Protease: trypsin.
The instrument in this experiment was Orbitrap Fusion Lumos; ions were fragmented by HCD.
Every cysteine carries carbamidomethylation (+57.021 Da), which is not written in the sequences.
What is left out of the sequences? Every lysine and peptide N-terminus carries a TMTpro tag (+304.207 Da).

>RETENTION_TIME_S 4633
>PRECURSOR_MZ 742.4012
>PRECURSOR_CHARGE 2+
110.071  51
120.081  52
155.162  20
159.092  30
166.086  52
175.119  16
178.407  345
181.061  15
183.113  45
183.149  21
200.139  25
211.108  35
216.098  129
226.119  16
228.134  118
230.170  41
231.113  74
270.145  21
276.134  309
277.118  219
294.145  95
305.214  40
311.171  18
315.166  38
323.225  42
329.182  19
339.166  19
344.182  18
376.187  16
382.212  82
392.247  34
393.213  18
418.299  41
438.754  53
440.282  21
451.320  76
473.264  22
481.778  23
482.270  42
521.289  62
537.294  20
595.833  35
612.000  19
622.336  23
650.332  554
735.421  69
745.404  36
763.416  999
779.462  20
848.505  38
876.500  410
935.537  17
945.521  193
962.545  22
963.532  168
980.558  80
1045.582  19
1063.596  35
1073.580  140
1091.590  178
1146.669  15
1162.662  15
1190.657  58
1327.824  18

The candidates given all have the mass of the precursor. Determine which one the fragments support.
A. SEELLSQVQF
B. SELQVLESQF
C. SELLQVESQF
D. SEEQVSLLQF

Option A.

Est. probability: 99%
Fragment matches: imm(F) = 120.081, y(1) = 166.086, internal QV-CO = 200.139, internal SQ = 216.098, internal QV = 228.134, y(2)-H2O = 276.134, y(2)-NH3 = 277.118, y(2) = 294.145, cleaved tag = 305.214, internal LSQ-H2O = 311.171, internal SQV = 315.166, internal LSQ = 329.182, y(3)-NH3 = 376.187, b(1) = 392.247, y(3) = 393.213, b(2) = 521.289, a(3) = 622.336, b(3) = 650.332, a(4) = 735.421, b(4)-H2O = 745.404, b(4) = 763.416, a(5) = 848.505, b(5) = 876.500, a(6) = 935.537, b(6)-H2O = 945.521, b(6) = 963.532, a(7) = 1063.596, b(7)-H2O = 1073.580, b(7) = 1091.590, a(8) = 1162.662, b(8) = 1190.657